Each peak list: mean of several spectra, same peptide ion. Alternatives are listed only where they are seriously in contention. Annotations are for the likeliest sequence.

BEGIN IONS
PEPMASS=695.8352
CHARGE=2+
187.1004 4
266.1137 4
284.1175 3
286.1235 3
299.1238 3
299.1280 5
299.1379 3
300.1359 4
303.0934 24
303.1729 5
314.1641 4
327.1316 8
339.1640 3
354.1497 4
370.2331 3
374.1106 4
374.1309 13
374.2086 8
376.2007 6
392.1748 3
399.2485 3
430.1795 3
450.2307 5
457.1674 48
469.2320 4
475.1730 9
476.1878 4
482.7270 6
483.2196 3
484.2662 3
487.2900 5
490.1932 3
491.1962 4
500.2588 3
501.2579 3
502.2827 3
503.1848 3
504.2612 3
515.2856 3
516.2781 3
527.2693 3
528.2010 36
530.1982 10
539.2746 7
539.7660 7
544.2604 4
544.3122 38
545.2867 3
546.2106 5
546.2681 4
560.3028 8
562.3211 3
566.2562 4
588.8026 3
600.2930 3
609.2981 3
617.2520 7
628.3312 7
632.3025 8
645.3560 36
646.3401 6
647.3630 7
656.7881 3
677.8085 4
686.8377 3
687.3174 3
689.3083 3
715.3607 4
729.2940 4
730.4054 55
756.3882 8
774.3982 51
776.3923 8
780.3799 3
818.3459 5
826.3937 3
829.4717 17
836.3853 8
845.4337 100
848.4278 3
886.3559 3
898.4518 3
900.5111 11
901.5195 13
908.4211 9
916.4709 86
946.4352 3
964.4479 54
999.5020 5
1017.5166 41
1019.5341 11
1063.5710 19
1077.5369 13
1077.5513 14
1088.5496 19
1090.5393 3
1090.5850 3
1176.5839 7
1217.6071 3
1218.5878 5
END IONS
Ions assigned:
303.17	y2
374.21	y3
487.29	y4
544.31	y5
645.36	y6
774.40	y7
845.43	y8
916.47	y9
1017.52	y10
1088.55	y11
1217.61	y12
609.30	y12^2
303.09	b2
374.13	b3
475.17	b4
546.21	b5
617.25	b6
628.33	y6-NH3
756.39	y7-H2O
898.45	y9-H2O
450.23	y9-NH3^2
999.50	y10-H2O
500.26	y10-H2O^2
600.29	y12-H2O^2
457.17	b4-H2O
528.20	b5-H2O
886.36	b9-H2O
687.32	p-NH3^2
Possible identities:
1. [Acetyl]-MEATAAETGLAQR: confident
Chemical formula: C56H95N17O22S
Theoretical neutral mass: 1389.6558 Da
Matched intensity: 55%
Bond coverage: 11 of 12
Residues whose order the peaks leave open: Q12-R13

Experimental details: Source species: Zea mays. Frag. method: CID.